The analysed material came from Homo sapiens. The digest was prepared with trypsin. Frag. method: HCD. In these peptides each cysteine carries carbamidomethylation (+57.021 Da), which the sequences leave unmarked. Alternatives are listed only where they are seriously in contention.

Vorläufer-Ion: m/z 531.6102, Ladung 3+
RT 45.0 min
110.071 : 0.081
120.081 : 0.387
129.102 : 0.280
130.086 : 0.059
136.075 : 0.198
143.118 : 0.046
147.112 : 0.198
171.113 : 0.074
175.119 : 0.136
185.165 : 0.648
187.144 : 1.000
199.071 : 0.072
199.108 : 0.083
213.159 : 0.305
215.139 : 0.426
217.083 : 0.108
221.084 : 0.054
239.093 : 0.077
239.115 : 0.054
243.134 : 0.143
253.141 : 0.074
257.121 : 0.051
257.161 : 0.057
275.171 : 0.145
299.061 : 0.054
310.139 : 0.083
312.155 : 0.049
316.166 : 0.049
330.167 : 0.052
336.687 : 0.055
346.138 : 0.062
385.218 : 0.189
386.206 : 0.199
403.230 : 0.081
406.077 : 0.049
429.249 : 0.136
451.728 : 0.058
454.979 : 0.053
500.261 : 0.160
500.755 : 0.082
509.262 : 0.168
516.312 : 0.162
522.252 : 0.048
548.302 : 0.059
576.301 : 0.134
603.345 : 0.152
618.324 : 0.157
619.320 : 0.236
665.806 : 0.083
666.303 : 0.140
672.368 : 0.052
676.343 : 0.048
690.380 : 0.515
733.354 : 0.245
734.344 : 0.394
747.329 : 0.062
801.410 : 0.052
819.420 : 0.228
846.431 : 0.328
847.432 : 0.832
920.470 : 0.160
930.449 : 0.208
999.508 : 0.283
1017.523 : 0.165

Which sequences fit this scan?
VLESFPTESSIQQK
Est. probability: 99%

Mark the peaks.
mz,ion
147.11,y1
275.17,y2
403.23,y3
516.31,y4
603.35,y5
690.38,y6
819.42,y7
920.47,y8
1017.52,y9
509.26,y9²⁺
213.16,b2
576.30,b5
129.10,y1-H2O
130.09,y1-NH3
257.16,y2-H2O
385.22,y3-H2O
386.21,y3-NH3
672.37,y6-H2O
336.69,y6-H2O²⁺
801.41,y7-H2O
451.73,y8-H2O²⁺
999.51,y9-H2O
500.26,y9-H2O²⁺
500.76,y9-NH3²⁺
185.17,a2
171.11,PT-CO internal
199.07,ES-H2O internal
199.11,PT internal
215.14,LE-CO internal
217.08,ES internal
243.13,LE internal
312.16,LES-H2O internal
330.17,LES internal
120.08,immonium F

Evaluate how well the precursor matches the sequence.
Expected m/z 531.6104; deviation -0.4 ppm.

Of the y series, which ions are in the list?
y1, y2, y3, y4, y5, y6, y7, y8 and y9.